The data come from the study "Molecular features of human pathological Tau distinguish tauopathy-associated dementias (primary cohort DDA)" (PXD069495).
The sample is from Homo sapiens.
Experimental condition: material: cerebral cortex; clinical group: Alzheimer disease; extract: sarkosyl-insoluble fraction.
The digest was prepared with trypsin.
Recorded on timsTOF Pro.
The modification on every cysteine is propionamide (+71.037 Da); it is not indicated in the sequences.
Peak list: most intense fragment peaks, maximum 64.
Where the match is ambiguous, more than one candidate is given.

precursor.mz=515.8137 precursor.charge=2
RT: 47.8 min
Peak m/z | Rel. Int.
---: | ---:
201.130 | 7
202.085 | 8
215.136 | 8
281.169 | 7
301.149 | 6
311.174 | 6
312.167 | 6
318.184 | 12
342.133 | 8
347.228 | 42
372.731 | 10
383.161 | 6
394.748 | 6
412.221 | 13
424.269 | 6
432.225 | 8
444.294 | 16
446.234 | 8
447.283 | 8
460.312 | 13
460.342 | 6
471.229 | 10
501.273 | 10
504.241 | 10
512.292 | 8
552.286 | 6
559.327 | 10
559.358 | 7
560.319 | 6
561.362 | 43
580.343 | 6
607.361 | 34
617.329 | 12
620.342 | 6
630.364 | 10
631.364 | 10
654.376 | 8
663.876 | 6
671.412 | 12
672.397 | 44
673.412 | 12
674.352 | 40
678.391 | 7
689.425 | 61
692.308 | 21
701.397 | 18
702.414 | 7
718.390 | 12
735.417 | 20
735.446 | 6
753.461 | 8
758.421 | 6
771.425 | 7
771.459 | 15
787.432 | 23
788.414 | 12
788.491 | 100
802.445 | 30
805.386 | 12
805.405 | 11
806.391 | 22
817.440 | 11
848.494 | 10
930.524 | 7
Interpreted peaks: y3 347.228, y4 460.312, y5 561.362, y6 689.425, y7 788.491, y7^2 394.748, b7 771.425, y6-18 671.412, y6-17 672.397, y7-17 771.459, a2 215.136
Sequence: EIVQTLSLK, near certain, 99%
PTMs: none
Chemical formula: C46H83N11O15
Calculated monoisotopic mass: 1029.6070 Da
Precursor error: +5.7 ppm
Bond coverage: 6 of 8
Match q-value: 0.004
Source protein: Methanethiol oxidase (SELENBP1, Q13228)
Taxon: Homo sapiens
Observed mass: 1029.613 Da
Residues whose order the peaks leave open: E1-I2, L8-K9